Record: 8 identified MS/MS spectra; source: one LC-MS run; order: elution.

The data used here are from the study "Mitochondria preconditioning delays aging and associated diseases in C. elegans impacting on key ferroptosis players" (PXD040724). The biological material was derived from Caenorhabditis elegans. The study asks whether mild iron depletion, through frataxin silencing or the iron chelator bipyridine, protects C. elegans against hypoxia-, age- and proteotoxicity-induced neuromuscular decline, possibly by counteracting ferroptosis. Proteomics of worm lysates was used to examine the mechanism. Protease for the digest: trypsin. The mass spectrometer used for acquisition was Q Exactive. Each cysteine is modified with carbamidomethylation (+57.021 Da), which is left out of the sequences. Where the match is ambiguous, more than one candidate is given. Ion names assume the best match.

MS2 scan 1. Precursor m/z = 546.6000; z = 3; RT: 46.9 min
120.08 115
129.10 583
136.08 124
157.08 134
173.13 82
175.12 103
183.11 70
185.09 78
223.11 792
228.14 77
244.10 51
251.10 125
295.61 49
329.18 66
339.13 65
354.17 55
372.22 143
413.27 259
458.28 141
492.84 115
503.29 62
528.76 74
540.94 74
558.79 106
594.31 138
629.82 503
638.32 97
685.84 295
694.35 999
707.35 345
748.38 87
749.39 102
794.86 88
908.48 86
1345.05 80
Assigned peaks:
175.12: y1
503.29: y4
558.79: y9(2+)
594.31: y10(2+)
629.82: y11(2+)
694.35: y12(2+)
251.10: b2
685.84: y12-17(2+)
223.11: a2
228.14: int LN
136.08: Y immonium
Call: SYEAALNDRDSQIR 90%
PTMs: none
Molecular formula: C67H108N22O26
Calculated mass: 1636.7805 Da
From protein: Intermediate filament protein ifa-1 (ifa-1, P90901)
Measured neutral mass: 1636.778 Da

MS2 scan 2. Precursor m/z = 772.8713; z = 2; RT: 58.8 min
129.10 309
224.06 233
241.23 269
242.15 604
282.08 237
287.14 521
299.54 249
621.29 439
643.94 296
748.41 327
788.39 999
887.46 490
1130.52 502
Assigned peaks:
788.39: y8
887.46: y9
1130.52: y11
287.14: b2
129.10: y1-18
621.29: y12-17(2+)
242.15: int IQ
Call: [Acetyl]-MIQNEVSATHGSTK 90%
PTMs: acetylation on the N-terminus
Molecular formula: C63H105N19O24S
Calculated mass: 1543.7301 Da
From protein: Cystathionine beta-synthase cbs-1 (cbs-1, G5EFH8)
Measured neutral mass: 1543.728 Da

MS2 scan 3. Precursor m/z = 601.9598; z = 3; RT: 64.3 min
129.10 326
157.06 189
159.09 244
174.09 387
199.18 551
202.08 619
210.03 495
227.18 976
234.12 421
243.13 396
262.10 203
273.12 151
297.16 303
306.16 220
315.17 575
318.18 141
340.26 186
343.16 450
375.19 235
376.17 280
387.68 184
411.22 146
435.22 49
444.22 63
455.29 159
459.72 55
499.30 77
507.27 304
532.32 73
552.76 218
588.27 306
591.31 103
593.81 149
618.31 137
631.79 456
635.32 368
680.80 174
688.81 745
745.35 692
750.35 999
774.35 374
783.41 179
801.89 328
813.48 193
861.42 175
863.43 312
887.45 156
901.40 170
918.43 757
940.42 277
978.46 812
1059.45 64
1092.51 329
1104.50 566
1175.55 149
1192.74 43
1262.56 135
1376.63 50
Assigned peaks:
618.31: y5
918.43: y8
459.72: y8(2+)
1104.50: y9
552.76: y9(2+)
1175.55: y10
588.27: y10(2+)
1262.56: y11
631.79: y11(2+)
1376.63: y12
688.81: y12(2+)
745.35: y13(2+)
801.89: y14(2+)
202.08: b2
315.17: b3
129.10: y1-18
901.40: y8-17
297.16: b3-18
411.22: b4-17
174.09: a2
199.18: int LI-28
227.18: int LI
273.12: int NSA
159.09: W immonium
Call: NSLINSAWGNEEREGK 99%
PTMs: none
Molecular formula: C75H118N24O28
Calculated mass: 1802.8547 Da
From protein: 32 kDa GBP (lec-2, Q20684)
Measured neutral mass: 1802.858 Da

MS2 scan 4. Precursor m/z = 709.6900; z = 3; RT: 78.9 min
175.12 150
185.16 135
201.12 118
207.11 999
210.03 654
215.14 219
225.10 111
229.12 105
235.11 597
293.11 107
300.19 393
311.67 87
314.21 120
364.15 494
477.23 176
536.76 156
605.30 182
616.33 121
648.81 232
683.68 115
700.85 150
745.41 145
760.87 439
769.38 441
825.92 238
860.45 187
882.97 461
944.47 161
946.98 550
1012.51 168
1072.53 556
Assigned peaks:
745.41: y6
860.45: y7
1072.53: y9
536.76: y9(2+)
605.30: y10(2+)
648.81: y11(2+)
769.38: y13(2+)
825.92: y14(2+)
946.98: y16(2+)
235.11: b2
364.15: b3
477.23: b4
760.87: b13-18(2+)
207.11: a2
201.12: int IS
225.10: int SH
293.11: int YE
Call: AYELIQISHPDDREALEK 90%
PTMs: none
Molecular formula: C93H147N25O32
Calculated mass: 2126.0644 Da
From protein: Acetyl-CoA hydrolase (CELE_ZK1320.9, Q09657)
Measured neutral mass: 2126.048 Da

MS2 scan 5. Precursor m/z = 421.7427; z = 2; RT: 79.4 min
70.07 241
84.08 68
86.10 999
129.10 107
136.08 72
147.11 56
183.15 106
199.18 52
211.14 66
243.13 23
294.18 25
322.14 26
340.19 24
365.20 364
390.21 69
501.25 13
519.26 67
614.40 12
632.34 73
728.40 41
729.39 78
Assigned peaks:
147.11: y1
390.21: y3
519.26: y4
632.34: y5
729.39: y6
365.20: y6(2+)
211.14: b2
129.10: y1-18
501.25: y4-18
183.15: a2
243.13: int LE
340.19: int PLE
70.07: P immonium
84.08: K-17 immonium
86.10: L/I immonium
Call: LPLEWGK 99%
PTMs: none
Molecular formula: C41H63N9O10
Calculated mass: 841.4698 Da
From protein: Arginase (argn-1, A0A1X7RC97)
Measured neutral mass: 841.471 Da

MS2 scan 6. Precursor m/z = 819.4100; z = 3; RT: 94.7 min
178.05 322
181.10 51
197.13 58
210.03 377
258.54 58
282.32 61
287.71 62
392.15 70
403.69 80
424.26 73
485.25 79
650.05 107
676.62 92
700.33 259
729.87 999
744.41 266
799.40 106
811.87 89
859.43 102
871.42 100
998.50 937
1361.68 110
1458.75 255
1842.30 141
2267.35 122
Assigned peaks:
744.41: y6
859.43: y7
1361.68: y11
1458.75: y12
729.87: y12(2+)
700.33: b6
799.40: b7
998.50: b9
197.13: int PV
Call: ERPSTEVAQPPLEYDPVLCQK 90%
PTMs: only the fixed ones
Molecular formula: C107H170N28O36S
Calculated mass: 2455.2053 Da
From protein: Protein transport protein SEC23 (sec-23, Q9U2Z1)
Measured neutral mass: 2455.208 Da

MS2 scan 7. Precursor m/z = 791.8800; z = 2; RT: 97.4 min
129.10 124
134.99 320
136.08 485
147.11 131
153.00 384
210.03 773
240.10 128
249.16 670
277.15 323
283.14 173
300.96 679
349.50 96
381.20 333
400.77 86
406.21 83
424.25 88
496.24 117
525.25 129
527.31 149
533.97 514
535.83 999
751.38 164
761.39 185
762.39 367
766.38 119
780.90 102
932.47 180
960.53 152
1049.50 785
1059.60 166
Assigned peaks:
147.11: y1
496.24: y4
766.38: y7
1049.50: y9
525.25: y9(2+)
277.15: b2
129.10: y1-18
249.16: a2
136.08: Y immonium
Call: YIEQPWAAQDFSK 90%
PTMs: none
Molecular formula: C74H103N17O22
Calculated mass: 1581.7464 Da
From protein: Tubulin--tyrosine ligase-like protein 12 (ttll-12, Q09512)
Measured neutral mass: 1581.745 Da

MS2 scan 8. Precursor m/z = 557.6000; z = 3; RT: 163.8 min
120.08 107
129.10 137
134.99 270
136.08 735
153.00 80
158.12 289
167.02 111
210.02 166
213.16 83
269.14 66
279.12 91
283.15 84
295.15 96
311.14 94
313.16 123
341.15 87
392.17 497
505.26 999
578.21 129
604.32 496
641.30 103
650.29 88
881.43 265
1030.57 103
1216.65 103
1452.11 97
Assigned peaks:
392.17: y3
505.26: y4
604.32: y5
881.43: y7
578.21: b5
213.16: int IV
136.08: Y immonium
Call: MSTEEIVNYVLGCR 90%
PTMs: only the fixed ones
Molecular formula: C70H115N19O24S2
Calculated mass: 1669.7804 Da
From protein: Probable geranylgeranyl transferase type-2 subunit beta (ggtb-1, P41992)
Measured neutral mass: 1669.778 Da